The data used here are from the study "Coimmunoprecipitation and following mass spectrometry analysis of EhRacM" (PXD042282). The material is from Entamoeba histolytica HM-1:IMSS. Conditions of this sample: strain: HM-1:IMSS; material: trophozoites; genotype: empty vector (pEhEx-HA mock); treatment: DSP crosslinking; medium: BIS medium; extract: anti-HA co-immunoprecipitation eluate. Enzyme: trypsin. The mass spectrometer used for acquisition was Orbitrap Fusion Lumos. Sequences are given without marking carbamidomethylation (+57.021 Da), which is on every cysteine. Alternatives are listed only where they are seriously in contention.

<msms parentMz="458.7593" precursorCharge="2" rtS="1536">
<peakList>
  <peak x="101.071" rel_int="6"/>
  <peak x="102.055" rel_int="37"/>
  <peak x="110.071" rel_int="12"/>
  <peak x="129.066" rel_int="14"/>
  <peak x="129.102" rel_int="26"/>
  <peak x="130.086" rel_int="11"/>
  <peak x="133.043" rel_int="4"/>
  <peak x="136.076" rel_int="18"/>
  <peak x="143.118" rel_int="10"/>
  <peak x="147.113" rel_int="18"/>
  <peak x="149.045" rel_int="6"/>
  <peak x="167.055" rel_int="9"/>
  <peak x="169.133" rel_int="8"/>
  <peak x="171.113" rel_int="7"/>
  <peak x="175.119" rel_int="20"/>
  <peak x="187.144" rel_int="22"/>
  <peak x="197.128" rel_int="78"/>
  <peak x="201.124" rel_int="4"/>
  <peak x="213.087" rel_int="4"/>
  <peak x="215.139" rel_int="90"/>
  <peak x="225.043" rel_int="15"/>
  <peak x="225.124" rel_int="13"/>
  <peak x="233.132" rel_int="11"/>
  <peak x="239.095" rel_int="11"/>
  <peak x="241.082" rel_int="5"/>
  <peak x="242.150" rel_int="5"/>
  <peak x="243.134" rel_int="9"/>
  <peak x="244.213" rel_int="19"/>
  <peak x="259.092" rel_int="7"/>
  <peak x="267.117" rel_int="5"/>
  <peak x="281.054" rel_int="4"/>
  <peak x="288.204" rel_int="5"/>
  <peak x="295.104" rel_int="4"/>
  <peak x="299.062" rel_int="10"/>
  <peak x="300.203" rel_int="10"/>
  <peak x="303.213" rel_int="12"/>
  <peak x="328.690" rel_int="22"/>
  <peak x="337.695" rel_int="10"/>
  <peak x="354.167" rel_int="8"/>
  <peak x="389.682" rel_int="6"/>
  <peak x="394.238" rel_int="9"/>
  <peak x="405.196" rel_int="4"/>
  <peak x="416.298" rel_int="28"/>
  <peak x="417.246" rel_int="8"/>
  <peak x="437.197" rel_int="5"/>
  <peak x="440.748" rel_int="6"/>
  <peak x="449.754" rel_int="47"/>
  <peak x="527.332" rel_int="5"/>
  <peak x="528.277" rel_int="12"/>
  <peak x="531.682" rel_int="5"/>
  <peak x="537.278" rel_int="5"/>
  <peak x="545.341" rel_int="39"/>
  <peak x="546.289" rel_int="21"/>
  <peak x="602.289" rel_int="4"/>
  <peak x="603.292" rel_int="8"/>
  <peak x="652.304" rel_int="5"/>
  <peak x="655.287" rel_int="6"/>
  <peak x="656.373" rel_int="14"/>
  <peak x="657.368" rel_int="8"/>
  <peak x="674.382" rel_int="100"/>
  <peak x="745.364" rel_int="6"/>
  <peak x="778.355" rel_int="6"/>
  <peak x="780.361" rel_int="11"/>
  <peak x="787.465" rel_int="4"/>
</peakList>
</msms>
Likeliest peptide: EIEELRK [toss-up, 45%] or EIEEIRK [toss-up, 45%]
These differ only by I and L, which have the same mass.
Measured neutral mass: 915.504 Da
Peaks accounted for for the first candidate: y_1 (147.113), y_2 (303.213), y_3 (416.298), y_4 (545.341), y_5 (674.382), y_5^2 (337.695), y_6 (787.465), y_6^2 (394.238), b_2 (243.134), y_1-H2O (129.102), y_1-NH3 (130.086), y_4-H2O (527.332), y_5-H2O (656.373), y_5-H2O^2 (328.690), b_2-H2O (225.124), b_3-H2O (354.167), a_1 (102.055), a_2 (215.139), parent-H2O^2 (449.754), int EE-H2O (241.082), int EE (259.092), int EELR (528.277)